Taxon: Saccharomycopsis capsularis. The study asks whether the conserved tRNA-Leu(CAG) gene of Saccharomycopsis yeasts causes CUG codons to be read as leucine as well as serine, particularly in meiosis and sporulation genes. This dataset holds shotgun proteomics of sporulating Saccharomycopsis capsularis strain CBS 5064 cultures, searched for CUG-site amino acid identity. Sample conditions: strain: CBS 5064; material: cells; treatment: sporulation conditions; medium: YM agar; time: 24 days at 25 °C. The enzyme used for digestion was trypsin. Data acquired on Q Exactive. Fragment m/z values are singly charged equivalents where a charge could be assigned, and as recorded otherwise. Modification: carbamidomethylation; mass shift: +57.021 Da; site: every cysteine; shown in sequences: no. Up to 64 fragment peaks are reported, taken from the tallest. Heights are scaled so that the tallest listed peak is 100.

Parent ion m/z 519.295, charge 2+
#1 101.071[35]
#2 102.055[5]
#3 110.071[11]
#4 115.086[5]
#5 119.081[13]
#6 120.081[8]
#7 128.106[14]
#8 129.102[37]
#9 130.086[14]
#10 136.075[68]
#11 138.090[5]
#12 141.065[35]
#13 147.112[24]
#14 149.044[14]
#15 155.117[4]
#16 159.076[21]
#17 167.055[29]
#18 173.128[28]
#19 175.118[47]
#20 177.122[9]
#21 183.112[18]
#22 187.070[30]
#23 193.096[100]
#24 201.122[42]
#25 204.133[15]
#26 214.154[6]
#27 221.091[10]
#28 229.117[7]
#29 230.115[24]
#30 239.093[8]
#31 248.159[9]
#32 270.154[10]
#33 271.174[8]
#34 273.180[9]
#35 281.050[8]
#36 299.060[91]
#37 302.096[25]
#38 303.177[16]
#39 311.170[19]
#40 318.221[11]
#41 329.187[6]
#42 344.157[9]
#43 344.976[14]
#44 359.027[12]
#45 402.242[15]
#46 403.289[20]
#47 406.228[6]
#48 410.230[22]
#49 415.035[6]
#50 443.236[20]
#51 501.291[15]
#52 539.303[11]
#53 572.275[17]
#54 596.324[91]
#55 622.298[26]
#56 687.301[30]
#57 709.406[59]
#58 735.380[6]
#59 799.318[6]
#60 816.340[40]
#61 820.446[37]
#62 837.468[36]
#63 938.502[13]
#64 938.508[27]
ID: VTQLGHVQR
P(correct): 99%
Modifications: none
Intensity explained: 35%
Backbone bonds with an ion: 8 of 8
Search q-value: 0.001
From protein: ATP-dependent 6-phosphofructokinase (DASC09_060710, A0AAV5QVX4)
Observed mass: 1036.575 Da
Matched peaks:
#1 101.071[35] imm. Q
#2 102.055[5] ?
#3 110.071[11] imm. H
#4 115.086[5] ?
#5 119.081[13] ?
#6 120.081[8] ?
#7 128.106[14] ?
#8 129.102[37] ?
#9 130.086[14] ?
#10 136.075[68] ?
#11 138.090[5] ?
#12 141.065[35] ?
#13 147.112[24] ?
#14 149.044[14] ?
#15 155.117[4] ?
#16 159.076[21] ?
#17 167.055[29] ?
#18 173.128[28] a2
#19 175.118[47] y1
#20 177.122[9] ?
#21 183.112[18] b2-H2O
#22 187.070[30] ?
#23 193.096[100] ?
#24 201.122[42] b2
#25 204.133[15] ?
#26 214.154[6] ?
#27 221.091[10] ?
#28 229.117[7] ?
#29 230.115[24] ?
#30 239.093[8] ?
#31 248.159[9] ?
#32 270.154[10] y4^2
#33 271.174[8] ?
#34 273.180[9] ?
#35 281.050[8] ?
#36 299.060[91] ?
#37 302.096[25] ?
#38 303.177[16] y2
#39 311.170[19] b3-H2O
#40 318.221[11] ?
#41 329.187[6] ?
#42 344.157[9] ?
#43 344.976[14] ?
#44 359.027[12] ?
#45 402.242[15] y3
#46 403.289[20] ?
#47 406.228[6] ?
#48 410.230[22] ?
#49 415.035[6] ?
#50 443.236[20] ?
#51 501.291[15] ?
#52 539.303[11] y4
#53 572.275[17] ?
#54 596.324[91] y5
#55 622.298[26] ?
#56 687.301[30] ?
#57 709.406[59] y6
#58 735.380[6] ?
#59 799.318[6] ?
#60 816.340[40] ?
#61 820.446[37] y7-NH3
#62 837.468[36] y7
#63 938.502[13] ?
#64 938.508[27] y8